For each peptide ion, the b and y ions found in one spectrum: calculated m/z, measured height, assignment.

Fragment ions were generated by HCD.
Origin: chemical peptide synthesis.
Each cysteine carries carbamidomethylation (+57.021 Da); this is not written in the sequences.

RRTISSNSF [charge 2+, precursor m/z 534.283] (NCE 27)
166.086, Intensität 35 = y1; 253.118, Intensität 57 = y2
264.174, Intensität 5 = b4^2; 307.690, Intensität 14 = b5^2
313.210, Intensität 15 = b2; 351.206, Intensität 19 = b6^2
367.161, Intensität 5 = y3; 408.228, Intensität 49 = b7^2
451.744, Intensität 100 = b8^2; 454.193, Intensität 5 = y4
541.225, Intensität 5 = y5; 654.309, Intensität 7 = y6
755.357, Intensität 5 = y7; 815.448, Intensität 8 = b7
911.458, Intensität 8 = y8

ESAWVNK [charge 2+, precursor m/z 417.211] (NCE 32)
147.113, Intensität 50 = y1; 217.082, Intensität 11 = b2
261.156, Intensität 100 = y2; 273.655, Intensität 7 = y4^2
360.224, Intensität 98 = y3; 546.303, Intensität 37 = y4
617.341, Intensität 21 = y5; 704.373, Intensität 6 = y6

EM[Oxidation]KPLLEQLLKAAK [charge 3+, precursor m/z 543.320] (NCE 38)
145.097, Intensität 6 = y3^2; 147.113, Intensität 90 = y1
218.150, Intensität 47 = y2; 265.687, Intensität 9 = y5^2
277.085, Intensität 14 = b2; 289.187, Intensität 88 = y3
308.162, Intensität 4 = b5^2; 322.229, Intensität 11 = y6^2
417.282, Intensität 85 = y4; 450.779, Intensität 7 = y8^2
507.321, Intensität 11 = y9^2; 530.366, Intensität 100 = y5
563.863, Intensität 7 = y10^2; 612.390, Intensität 44 = y11^2
615.317, Intensität 26 = b5; 643.450, Intensität 74 = y6
676.437, Intensität 21 = y12^2; 728.401, Intensität 15 = b6
771.509, Intensität 38 = y7; 900.551, Intensität 45 = y8
985.502, Intensität 6 = b8; 1013.635, Intensität 35 = y9
1126.719, Intensität 7 = y10; 1223.772, Intensität 8 = y11

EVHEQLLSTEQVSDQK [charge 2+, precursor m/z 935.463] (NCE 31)
147.113, Intensität 7 = y1; 275.171, Intensität 44 = y2
366.177, Intensität 86 = b3; 390.198, Intensität 24 = y3
477.230, Intensität 76 = y4; 495.220, Intensität 45 = b4
576.299, Intensität 31 = y5; 623.278, Intensität 61 = b5
704.357, Intensität 23 = y6; 736.362, Intensität 75 = b6
821.408, Intensität 81 = y14^2; 833.400, Intensität 14 = y7
849.446, Intensität 52 = b7; 870.942, Intensität 5 = y15^2
934.448, Intensität 26 = y8; 936.479, Intensität 17 = b8
1021.480, Intensität 100 = y9; 1134.564, Intensität 61 = y10
1247.648, Intensität 44 = y11; 1294.627, Intensität 5 = b11
1375.706, Intensität 30 = y12; 1393.696, Intensität 6 = b12
1504.749, Intensität 23 = y13; 1595.755, Intensität 5 = b14

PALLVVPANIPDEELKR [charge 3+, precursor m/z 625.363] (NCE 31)
169.097, Intensität 46 = b2; 175.119, Intensität 8 = y1
282.181, Intensität 41 = b3; 303.214, Intensität 1 = y2
337.695, Intensität 2 = y5^2; 395.209, Intensität 1 = y6^2
395.265, Intensität 25 = b4; 416.298, Intensität 3 = y3
443.735, Intensität 62 = y7^2; 494.334, Intensität 37 = b5
500.277, Intensität 4 = y8^2; 545.341, Intensität 3 = y4
557.299, Intensität 2 = y9^2; 592.817, Intensität 2 = y10^2
593.402, Intensität 43 = b6; 641.344, Intensität 56 = y11^2
674.383, Intensität 11 = y5; 690.878, Intensität 18 = y12^2
740.412, Intensität 5 = y13^2; 761.492, Intensität 6 = b8
789.410, Intensität 8 = y6; 796.954, Intensität 2 = y14^2
853.496, Intensität 3 = y15^2; 875.535, Intensität 15 = b9
886.463, Intensität 100 = y7; 889.015, Intensität 2 = y16^2
988.619, Intensität 3 = b10; 999.547, Intensität 3 = y8
1113.590, Intensität 4 = y9; 1184.627, Intensität 3 = y10
1281.680, Intensität 15 = y11; 1380.748, Intensität 1 = y12

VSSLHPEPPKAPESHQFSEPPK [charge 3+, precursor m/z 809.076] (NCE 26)
147.113, Intensität 3 = y1; 244.166, Intensität 11 = y2
274.140, Intensität 6 = b3; 341.218, Intensität 55 = y3
524.283, Intensität 62 = b5; 572.311, Intensität 13 = b11^2
641.807, Intensität 48 = y11^2; 677.325, Intensität 17 = y12^2
704.361, Intensität 6 = y6; 750.378, Intensität 22 = b7
797.405, Intensität 9 = b15^2; 838.426, Intensität 60 = y15^2
861.434, Intensität 11 = b16^2; 902.947, Intensität 7 = y16^2
934.968, Intensität 9 = b17^2; 951.473, Intensität 100 = y17^2
969.479, Intensität 7 = y8; 1020.003, Intensität 8 = y18^2
1043.005, Intensität 53 = b19^2; 1056.511, Intensität 6 = y9
1072.579, Intensität 8 = b10; 1091.532, Intensität 7 = b20^2
1282.606, Intensität 14 = y11

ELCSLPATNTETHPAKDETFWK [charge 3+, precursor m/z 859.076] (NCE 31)
147.113, Intensität 10 = y1; 243.134, Intensität 14 = b2
333.192, Intensität 21 = y2; 403.165, Intensität 10 = b3
480.261, Intensität 7 = y3; 490.197, Intensität 10 = b4
581.308, Intensität 8 = y4; 603.281, Intensität 3 = b5
710.351, Intensität 8 = y5; 771.371, Intensität 2 = b7
795.383, Intensität 7 = y13^2; 811.878, Intensität 2 = b15^2
825.378, Intensität 6 = y6; 852.405, Intensität 20 = y14^2
902.929, Intensität 12 = y15^2; 938.447, Intensität 8 = y16^2
953.473, Intensität 2 = y7; 986.974, Intensität 100 = y17^2
1024.510, Intensität 2 = y8; 1043.516, Intensität 7 = y18^2
1087.032, Intensität 8 = y19^2; 1087.509, Intensität 9 = b10
1121.563, Intensität 31 = y9; 1167.047, Intensität 3 = y20^2
1258.621, Intensität 9 = y10; 1359.669, Intensität 8 = y11
1488.712, Intensität 3 = y12; 1589.759, Intensität 2 = y13

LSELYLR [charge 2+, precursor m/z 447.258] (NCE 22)
175.119, Intensität 9 = y1; 201.123, Intensität 48 = b2
282.679, Intensität 1 = y4^2; 288.203, Intensität 11 = y2
330.166, Intensität 14 = b3; 347.200, Intensität 2 = y5^2
390.716, Intensität 4 = y6^2; 443.250, Intensität 5 = b4
451.266, Intensität 40 = y3; 564.350, Intensität 43 = y4
606.313, Intensität 1 = b5; 693.393, Intensität 100 = y5
719.397, Intensität 1 = b6; 780.425, Intensität 97 = y6

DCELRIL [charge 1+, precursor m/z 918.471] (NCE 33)
245.186, Intensität 3 = y2; 276.065, Intensität 20 = b2
401.287, Intensität 10 = y3; 405.107, Intensität 58 = b3
514.371, Intensität 49 = y4; 518.192, Intensität 13 = b4
643.414, Intensität 4 = y5; 674.293, Intensität 36 = b5
787.377, Intensität 8 = b6; 803.444, Intensität 100 = y6

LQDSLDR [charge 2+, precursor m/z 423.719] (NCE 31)
175.119, Intensität 31 = y1; 242.150, Intensität 15 = b2
290.146, Intensität 6 = y2; 367.177, Intensität 4 = y6^2
403.230, Intensität 6 = y3; 490.262, Intensität 30 = y4
605.289, Intensität 100 = y5; 672.320, Intensität 8 = b6
733.348, Intensität 31 = y6